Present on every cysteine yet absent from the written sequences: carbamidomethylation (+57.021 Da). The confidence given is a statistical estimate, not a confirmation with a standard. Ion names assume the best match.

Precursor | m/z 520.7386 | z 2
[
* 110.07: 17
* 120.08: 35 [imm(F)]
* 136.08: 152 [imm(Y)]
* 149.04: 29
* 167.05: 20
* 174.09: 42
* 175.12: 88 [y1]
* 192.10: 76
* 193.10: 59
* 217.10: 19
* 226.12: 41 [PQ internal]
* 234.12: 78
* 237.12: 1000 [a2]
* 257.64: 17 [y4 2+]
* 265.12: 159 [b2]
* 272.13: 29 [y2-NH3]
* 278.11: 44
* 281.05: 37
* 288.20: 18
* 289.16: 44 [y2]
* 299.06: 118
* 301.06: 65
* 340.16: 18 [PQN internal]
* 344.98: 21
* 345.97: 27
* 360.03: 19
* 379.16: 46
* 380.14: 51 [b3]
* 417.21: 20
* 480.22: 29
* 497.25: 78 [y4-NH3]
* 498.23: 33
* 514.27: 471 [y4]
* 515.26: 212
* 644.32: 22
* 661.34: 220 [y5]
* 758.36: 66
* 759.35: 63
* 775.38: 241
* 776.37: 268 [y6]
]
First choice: TYN[Deamidated]FPQNR
Confidence: 90%
Other contenders: none in contention
Molecular formula: C46H65N13O15
Matched intensity: 65%
Protein match: Peptide chain release factor 1-like, mitochondrial (MTRF1L, Q9UGC7)
Species: Homo sapiens

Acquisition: The sample was sourced from Homo sapiens. Protein cleavage by trypsin. Precursor fragmentation: HCD.